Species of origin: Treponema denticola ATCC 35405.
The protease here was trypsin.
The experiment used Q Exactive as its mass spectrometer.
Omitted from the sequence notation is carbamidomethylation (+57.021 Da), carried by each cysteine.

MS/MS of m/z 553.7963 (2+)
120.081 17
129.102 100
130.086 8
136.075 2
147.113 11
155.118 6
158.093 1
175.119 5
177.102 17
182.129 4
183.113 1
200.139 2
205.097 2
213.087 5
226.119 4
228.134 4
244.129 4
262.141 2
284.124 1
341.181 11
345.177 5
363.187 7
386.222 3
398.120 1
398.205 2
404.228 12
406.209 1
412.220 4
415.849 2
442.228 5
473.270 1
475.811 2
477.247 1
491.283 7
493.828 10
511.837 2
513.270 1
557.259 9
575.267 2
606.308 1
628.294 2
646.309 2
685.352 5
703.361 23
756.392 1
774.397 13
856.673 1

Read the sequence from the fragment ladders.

The precursor ion at m/z 553.7963 carries charge 2+, so its neutral mass is 1105.578 Da.

Start at 19.018 (water plus a proton) and follow the y series from the C-terminus:
y1 147.113: +128.095 = K
y2 262.141: +115.028 = D
y3 363.187: +101.046 = T
y4 491.283: +128.096 = K
y5 606.308: +115.025 = D
y6 703.361: +97.053 = P
y7 774.397: +71.036 = A
Difference between MH+ and the last y ion: 332.19 = a gap, left open

Here is the b series, read from the N-terminus and starting from a proton (1.007):
b2 205.097: +204.090 = a gap, perhaps F + G
b4 404.228: +199.131 = a gap, perhaps A + K

b 205.097 plus y 774.397 differs from the neutral mass plus two protons by 128.10 = K

So far the sequence reads [gap 204.090]KAPDKTDK, with masses in place of the unread parts.

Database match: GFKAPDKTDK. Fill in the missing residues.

GF accounts for the 204.090 gap (calc. 204.090).
Peptide mass: 1105.577 Da (calculated).

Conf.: very high
Matched peaks: 129.102 (y1-H2O), 703.361 (y6), 177.102 (a2), 120.081 (Imm-F), 774.397 (y7), 404.228 (b4), 147.113 (y1), 341.181 (internal PDK), 557.259 (internal PDKTD), 130.086 (y1-NH3), 363.187 (y3), 491.283 (y4), 442.228 (internal PDKT), 213.087 (internal PD), 345.177 (y3-H2O), 685.352 (y6-H2O), 412.220 (internal KAPD), 244.129 (y2-H2O), 386.222 (b4-H2O), 262.141 (y2), 200.139 (internal KA), 205.097 (b2), 473.270 (y4-H2O), 756.392 (y7-H2O), 606.308 (y5), 284.124 (internal APD)